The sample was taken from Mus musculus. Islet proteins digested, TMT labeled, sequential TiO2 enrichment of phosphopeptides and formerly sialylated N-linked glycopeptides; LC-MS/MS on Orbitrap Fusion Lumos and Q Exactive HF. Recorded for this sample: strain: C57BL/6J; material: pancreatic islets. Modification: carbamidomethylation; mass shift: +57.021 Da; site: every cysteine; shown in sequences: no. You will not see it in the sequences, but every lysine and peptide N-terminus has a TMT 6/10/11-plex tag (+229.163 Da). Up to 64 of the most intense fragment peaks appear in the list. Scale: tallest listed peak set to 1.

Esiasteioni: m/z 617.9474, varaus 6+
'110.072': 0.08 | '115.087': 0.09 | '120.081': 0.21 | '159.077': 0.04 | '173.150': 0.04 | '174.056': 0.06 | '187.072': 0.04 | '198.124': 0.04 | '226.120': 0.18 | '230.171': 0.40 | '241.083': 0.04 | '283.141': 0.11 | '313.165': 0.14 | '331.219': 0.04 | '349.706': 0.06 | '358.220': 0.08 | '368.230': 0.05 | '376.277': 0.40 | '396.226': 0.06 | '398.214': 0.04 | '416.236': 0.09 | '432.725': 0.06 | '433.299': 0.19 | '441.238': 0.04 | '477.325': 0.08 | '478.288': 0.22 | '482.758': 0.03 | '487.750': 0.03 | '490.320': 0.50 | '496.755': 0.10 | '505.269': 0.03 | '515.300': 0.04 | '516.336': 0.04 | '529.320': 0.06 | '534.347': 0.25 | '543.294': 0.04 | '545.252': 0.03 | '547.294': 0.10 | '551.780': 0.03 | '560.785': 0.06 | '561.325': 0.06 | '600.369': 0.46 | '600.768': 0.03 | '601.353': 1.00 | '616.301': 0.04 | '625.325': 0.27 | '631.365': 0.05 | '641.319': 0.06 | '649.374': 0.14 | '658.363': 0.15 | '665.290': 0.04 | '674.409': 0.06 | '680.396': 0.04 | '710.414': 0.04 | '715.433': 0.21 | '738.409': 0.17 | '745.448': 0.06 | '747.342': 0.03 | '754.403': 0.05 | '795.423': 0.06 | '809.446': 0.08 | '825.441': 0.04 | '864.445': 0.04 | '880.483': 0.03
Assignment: not identified